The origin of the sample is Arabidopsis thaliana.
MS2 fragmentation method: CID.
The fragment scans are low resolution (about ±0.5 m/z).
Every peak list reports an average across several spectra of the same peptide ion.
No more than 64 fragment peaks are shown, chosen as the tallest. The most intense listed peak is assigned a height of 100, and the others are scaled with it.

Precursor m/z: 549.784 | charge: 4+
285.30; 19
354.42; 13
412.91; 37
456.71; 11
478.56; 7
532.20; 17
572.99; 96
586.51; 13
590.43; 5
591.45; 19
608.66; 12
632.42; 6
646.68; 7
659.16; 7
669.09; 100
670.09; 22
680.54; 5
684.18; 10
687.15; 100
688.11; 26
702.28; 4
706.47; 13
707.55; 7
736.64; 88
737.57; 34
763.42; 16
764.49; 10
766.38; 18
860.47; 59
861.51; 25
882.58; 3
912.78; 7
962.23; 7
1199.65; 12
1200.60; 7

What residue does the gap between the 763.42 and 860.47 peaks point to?
A residue mass of 97.05, that of proline (P), matches the observed gap of 97.05.

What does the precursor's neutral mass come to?
The value is 2195.107 Da, the product of (m/z − 1.00728) and 4.

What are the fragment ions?
591.45 y5, 706.47 y6, 763.42 y7, 860.47 y8, 572.99 y10^2, 687.15 y12^2, 736.64 y13^2, 412.91 b6^2, 1199.65 b9, 669.09 b10^2, 912.78 b15^2, 608.66 b15^3, 962.23 b16^2, 707.55 y6+i, 764.49 y7+i, 861.51 y8+i, 1200.60 b9+i

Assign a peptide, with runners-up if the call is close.
(+144.10)-VC(+57.02)PSHVLDFHPGDAFVVR [very high, 99%]